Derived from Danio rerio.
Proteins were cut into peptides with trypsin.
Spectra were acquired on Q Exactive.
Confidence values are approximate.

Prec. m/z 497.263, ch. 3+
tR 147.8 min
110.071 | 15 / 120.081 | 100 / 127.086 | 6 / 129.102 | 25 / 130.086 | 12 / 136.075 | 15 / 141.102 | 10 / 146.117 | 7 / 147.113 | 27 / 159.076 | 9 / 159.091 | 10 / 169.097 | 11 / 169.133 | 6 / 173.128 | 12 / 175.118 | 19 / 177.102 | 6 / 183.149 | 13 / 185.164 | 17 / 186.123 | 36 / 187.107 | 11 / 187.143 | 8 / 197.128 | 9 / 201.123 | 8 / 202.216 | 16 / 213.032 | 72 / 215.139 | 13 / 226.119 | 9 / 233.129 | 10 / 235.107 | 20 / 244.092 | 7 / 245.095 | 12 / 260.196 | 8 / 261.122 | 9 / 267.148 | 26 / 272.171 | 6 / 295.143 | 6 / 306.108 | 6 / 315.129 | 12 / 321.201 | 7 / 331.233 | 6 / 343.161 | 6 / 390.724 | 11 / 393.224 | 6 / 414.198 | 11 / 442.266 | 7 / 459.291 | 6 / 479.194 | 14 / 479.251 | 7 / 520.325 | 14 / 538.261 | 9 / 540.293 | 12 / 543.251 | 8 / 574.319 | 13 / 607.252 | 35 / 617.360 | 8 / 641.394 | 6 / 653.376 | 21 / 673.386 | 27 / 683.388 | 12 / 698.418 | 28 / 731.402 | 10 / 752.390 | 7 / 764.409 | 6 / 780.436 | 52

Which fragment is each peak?
147.113 -> y1 +K | 260.196 -> y2 +I | 331.233 -> y3 +A | 459.291 -> y4 +Q | 574.319 -> y5 +D | 673.386 -> y6 +V | 442.266 -> y8++ +PL | 245.095 -> b2 +M[Oxidation]P | 479.194 -> b4 +AY | 607.252 -> b5 +Q | 129.102 -> y1-H2O | 130.086 -> y1-NH3 | 543.251 -> b5-CH4SO | 136.075 -> Y immonium

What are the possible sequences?
M[Oxidation]PAYQPLVDQAIK, very high

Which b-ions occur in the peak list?
b2, b4 and b5.